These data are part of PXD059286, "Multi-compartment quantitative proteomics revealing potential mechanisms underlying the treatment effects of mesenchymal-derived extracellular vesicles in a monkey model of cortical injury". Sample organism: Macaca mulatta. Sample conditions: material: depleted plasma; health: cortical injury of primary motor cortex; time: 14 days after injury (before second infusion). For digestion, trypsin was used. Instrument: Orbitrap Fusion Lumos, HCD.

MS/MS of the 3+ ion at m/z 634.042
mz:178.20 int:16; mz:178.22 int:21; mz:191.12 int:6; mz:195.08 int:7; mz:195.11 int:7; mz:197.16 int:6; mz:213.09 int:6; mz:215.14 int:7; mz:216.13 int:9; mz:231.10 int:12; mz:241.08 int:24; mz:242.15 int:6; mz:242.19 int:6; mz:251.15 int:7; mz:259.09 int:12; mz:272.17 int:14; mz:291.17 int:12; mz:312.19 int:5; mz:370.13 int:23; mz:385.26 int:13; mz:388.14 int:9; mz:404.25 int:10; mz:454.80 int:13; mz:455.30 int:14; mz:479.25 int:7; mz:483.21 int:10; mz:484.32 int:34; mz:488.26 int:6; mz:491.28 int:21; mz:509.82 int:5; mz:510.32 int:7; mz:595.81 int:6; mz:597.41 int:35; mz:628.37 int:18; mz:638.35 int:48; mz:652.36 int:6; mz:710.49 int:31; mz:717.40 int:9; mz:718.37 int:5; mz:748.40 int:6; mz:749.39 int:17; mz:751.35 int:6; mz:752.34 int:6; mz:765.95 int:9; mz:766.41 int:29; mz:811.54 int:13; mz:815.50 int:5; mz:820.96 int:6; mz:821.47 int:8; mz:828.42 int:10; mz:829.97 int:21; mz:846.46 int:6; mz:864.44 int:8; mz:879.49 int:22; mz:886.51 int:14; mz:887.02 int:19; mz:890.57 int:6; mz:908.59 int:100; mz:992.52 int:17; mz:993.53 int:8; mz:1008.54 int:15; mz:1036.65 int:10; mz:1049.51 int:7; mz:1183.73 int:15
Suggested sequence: KLEMSKFQPTLLVLPR
Match confidence: firm, 99%
Molecular formula: C88H150N22O22S
Theoretical neutral mass: 1899.1016 Da
Residues whose order the peaks leave open: E3-K6, P15-R16
Peak identities:
mz:178.20 int:16 = ?; mz:178.22 int:21 = ?; mz:191.12 int:6 = ?; mz:195.08 int:7 = ?; mz:195.11 int:7 = ?; mz:197.16 int:6 = ?; mz:213.09 int:6 = ?; mz:215.14 int:7 = TL internal; mz:216.13 int:9 = SK internal; mz:231.10 int:12 = ?; mz:241.08 int:24 = ?; mz:242.15 int:6 = ?; mz:242.19 int:6 = b2; mz:251.15 int:7 = ?; mz:259.09 int:12 = ?; mz:272.17 int:14 = y2; mz:291.17 int:12 = ?; mz:312.19 int:5 = ?; mz:370.13 int:23 = ?; mz:385.26 int:13 = y3; mz:388.14 int:9 = ?; mz:404.25 int:10 = ?; mz:454.80 int:13 = y8++; mz:455.30 int:14 = y8++ isotope; mz:479.25 int:7 = ?; mz:483.21 int:10 = ?; mz:484.32 int:34 = y4; mz:488.26 int:6 = b8-NH3++; mz:491.28 int:21 = ?; mz:509.82 int:5 = y9-H2O++; mz:510.32 int:7 = y9-NH3++; mz:595.81 int:6 = b10++; mz:597.41 int:35 = y5; mz:628.37 int:18 = p-NH3+++; mz:638.35 int:48 = ?; mz:652.36 int:6 = b11++; mz:710.49 int:31 = y6; mz:717.40 int:9 = b6; mz:718.37 int:5 = ?; mz:748.40 int:6 = ?; mz:749.39 int:17 = ?; mz:751.35 int:6 = ?; mz:752.34 int:6 = ?; mz:765.95 int:9 = ?; mz:766.41 int:29 = ?; mz:811.54 int:13 = y7; mz:815.50 int:5 = ?; mz:820.96 int:6 = y14-H2O++; mz:821.47 int:8 = ?; mz:828.42 int:10 = ?; mz:829.97 int:21 = y14++; mz:846.46 int:6 = b7-H2O; mz:864.44 int:8 = ?; mz:879.49 int:22 = ?; mz:886.51 int:14 = y15++; mz:887.02 int:19 = y15++ isotope; mz:890.57 int:6 = y8-H2O; mz:908.59 int:100 = y8; mz:992.52 int:17 = b8; mz:993.53 int:8 = ?; mz:1008.54 int:15 = ?; mz:1036.65 int:10 = y9; mz:1049.51 int:7 = ?; mz:1183.73 int:15 = y10